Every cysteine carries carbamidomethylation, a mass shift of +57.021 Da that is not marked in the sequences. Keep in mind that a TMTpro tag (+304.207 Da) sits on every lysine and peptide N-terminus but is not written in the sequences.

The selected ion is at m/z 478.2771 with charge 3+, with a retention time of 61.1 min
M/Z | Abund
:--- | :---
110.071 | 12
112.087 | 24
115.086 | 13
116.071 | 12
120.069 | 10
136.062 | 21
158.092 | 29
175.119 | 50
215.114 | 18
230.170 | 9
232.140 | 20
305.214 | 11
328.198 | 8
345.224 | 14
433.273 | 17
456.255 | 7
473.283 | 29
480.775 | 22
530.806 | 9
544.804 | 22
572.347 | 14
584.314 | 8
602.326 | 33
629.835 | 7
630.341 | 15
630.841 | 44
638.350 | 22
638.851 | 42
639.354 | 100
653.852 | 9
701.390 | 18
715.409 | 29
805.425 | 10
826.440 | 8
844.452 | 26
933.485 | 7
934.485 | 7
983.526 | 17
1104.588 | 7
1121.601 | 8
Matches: {"QRELEQLGR": 0.99}
Formula: C54[13C]7H106N18[15N]2O19
Cleavages seen: 8 of 8
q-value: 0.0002
Fragment assignments:
m/z 112.087: imm(R-17)
m/z 158.092: y1-17
m/z 175.119: y1
m/z 215.114: y2-17
m/z 232.140: y2
m/z 305.214: whole tag
m/z 328.198: y3-17
m/z 345.224: y3
m/z 433.273: b1
m/z 456.255: y4-17
m/z 473.283: y4
m/z 480.775: b5(2+)
m/z 544.804: b6(2+)
m/z 572.347: b2-17
m/z 584.314: y5-18
m/z 602.326: y5
m/z 701.390: b3-17
m/z 715.409: y6
m/z 826.440: y7-18
m/z 844.452: y7
m/z 983.526: y8-17

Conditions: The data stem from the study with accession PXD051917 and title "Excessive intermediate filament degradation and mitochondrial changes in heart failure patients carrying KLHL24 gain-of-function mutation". The biological source of the sample is Homo sapiens. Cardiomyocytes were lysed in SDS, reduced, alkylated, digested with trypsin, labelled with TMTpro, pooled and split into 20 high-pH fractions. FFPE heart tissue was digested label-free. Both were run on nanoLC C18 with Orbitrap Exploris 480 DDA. Enzymatic digestion was performed using trypsin. Mass spectrometer Orbitrap Exploris 480, fragmentation HCD.